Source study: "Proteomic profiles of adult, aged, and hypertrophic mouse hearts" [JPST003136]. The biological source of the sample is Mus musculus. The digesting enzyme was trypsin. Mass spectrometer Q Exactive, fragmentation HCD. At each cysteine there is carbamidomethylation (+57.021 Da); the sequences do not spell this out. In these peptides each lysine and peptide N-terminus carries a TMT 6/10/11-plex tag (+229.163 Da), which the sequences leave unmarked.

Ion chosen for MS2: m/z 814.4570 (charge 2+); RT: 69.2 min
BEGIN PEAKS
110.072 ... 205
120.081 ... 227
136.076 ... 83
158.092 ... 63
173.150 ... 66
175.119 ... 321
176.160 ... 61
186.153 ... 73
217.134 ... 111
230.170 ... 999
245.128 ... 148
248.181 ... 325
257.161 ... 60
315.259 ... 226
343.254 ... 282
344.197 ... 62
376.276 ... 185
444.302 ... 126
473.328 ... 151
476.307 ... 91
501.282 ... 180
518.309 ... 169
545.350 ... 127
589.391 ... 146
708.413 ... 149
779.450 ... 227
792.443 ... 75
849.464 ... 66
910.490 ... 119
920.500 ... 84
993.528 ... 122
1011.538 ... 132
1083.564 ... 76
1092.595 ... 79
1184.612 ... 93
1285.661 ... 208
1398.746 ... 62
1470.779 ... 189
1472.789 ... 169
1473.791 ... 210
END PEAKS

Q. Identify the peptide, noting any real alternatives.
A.
* LTTYAMTVPFVR	0.99

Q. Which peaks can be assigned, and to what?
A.
230.170,intact tag
175.119,y1
343.254,b1
120.081,imm(F)
779.450,b5
315.259,a1
1285.661,y11
501.282,y4-NH3
518.309,y4
708.413,b4
245.128,int PF
1011.538,b7
545.350,b3
444.302,b2
993.528,b7-H2O
910.490,b6
217.134,int PF-CO
1184.612,y10
920.500,y8
136.076,imm(Y)
1092.595,b8-H2O
1083.564,y9
849.464,y7
158.092,y1-NH3
344.197,int VPF
257.161,y2-NH3